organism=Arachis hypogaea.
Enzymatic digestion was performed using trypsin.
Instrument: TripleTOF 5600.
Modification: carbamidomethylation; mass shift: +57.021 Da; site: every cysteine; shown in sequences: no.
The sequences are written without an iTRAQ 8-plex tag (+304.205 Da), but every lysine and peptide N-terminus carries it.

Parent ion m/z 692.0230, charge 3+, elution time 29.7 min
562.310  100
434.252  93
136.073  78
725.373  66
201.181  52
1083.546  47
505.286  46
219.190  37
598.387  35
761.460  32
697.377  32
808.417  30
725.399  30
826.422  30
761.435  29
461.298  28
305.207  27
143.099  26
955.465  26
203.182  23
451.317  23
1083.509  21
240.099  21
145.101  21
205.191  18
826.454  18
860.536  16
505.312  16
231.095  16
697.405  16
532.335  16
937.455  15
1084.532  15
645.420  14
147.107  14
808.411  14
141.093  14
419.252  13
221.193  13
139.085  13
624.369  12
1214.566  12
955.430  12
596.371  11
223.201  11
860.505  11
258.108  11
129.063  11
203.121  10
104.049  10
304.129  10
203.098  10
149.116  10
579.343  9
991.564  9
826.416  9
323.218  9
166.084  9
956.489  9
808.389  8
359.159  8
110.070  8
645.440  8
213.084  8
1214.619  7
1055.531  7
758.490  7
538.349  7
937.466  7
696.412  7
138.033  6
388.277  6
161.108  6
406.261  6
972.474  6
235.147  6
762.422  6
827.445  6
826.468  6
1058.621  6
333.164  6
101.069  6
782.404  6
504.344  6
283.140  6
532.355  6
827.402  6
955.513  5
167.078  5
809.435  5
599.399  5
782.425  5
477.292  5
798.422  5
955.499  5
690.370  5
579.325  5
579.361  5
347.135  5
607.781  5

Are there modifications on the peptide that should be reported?
No modification to report.

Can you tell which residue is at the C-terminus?
Phenylalanine, symbol F.

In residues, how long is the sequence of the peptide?
It has 12 residues.

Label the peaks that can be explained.
y1 at 166.084, y2 at 598.387, y3 at 761.460, y4 at 860.505, y5 at 991.564, b1 at 434.252, b2 at 505.286, b3 at 562.310, b4 at 725.373, b5 at 826.422, b6 at 955.465, b7 at 1083.509, b8 at 1214.566, b5-H2O at 808.417, b6-H2O at 937.455, a1 at 406.261, a2 at 477.292, a4 at 697.377, a5 at 798.422, a7 at 1055.531, immonium Q at 101.069, immonium M at 104.049, immonium Y at 136.073

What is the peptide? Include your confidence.
  EAGYTEQMVYKF (0.99)

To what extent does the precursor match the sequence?
With a calculated m/z of 692.0307, the error comes to -11.1 ppm.

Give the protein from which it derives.
NADH-cytochrome b5 reductase (Ahy_B10g100658, A0A444WXE2), residues 324 to 335.

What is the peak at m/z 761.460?
The peak at m/z 761.460 is assigned to y3, which represents the last 3 residues (YKF), charge 1+.